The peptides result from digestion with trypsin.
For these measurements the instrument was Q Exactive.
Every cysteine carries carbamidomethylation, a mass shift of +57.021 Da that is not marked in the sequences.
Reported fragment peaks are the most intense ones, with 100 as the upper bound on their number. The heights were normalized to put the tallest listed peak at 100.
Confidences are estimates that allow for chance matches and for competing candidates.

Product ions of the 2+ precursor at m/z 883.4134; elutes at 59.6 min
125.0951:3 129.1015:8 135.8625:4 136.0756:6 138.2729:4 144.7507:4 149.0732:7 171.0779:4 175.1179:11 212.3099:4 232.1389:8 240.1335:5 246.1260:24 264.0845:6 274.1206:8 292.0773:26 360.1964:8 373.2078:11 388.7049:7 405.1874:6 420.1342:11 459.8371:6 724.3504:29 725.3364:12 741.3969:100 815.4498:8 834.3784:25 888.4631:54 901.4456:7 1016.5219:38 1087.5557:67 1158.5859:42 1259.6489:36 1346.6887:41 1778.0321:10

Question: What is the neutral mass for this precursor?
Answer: From (m/z − 1.00728) × 2 we get 1764.812 Da.

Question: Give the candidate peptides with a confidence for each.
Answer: MCQSTAAQFPNAVQGR
Estimated probability: 0.99

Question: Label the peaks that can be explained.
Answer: 175.1179 = y1, 232.1389 = y2, 360.1964 = y3, 741.3969 = y7, 888.4631 = y8, 1016.5219 = y9, 1087.5557 = y10, 1158.5859 = y11, 1259.6489 = y12, 292.0773 = b2, 420.1342 = b3, 264.0845 = a2

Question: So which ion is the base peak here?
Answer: m/z 741.3969 is assigned as y7, that is, the last 7 residues (PNAVQGR), charge 1+.

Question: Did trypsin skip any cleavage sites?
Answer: Missed cleavages: none.

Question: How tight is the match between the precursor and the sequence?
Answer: Since the calculated m/z is 883.4091, the error works out to +4.9 ppm.

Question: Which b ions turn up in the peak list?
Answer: b2 and b3.